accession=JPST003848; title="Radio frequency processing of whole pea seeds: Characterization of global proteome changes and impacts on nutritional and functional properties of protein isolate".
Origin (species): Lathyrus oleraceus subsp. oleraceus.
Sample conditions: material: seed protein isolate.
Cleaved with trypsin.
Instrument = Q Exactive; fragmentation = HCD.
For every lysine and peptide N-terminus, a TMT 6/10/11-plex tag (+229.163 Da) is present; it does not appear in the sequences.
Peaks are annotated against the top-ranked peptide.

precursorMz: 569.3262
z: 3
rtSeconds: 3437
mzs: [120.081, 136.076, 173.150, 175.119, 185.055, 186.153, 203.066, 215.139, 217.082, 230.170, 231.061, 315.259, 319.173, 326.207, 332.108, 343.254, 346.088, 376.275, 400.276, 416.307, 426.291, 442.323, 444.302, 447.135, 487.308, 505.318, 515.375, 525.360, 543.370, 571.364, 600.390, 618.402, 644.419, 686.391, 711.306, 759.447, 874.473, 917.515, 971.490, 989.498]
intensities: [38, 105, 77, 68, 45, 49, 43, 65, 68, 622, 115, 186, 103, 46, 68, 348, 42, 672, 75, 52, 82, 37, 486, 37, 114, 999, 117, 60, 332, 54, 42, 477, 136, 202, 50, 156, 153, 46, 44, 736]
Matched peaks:
376.275  y1
505.318  y2
618.402  y3
343.254  b1
444.302  b2
543.370  b3
644.419  b4
759.447  b5
874.473  b6
989.498  b7
487.308  y2-H2O
600.390  y3-H2O
426.291  b2-H2O
525.360  b3-H2O
971.490  b7-H2O
315.259  a1
416.307  a2
515.375  a3
203.066  internal DD-CO
217.082  internal TD
231.061  internal DD
332.108  internal TDD
346.088  internal DDD
447.135  internal TDDD
230.170  tag ion
Proposed sequence: LTVTDDDVIEK (99%)
Calculated mass: 1704.9551 Da; Matched intensity: 85%; Protein: E1 ubiquitin-activating enzyme (KIW84_021777, A0A9D4YDA1); Position in protein: 553-563; Residues whose order the peaks leave open: none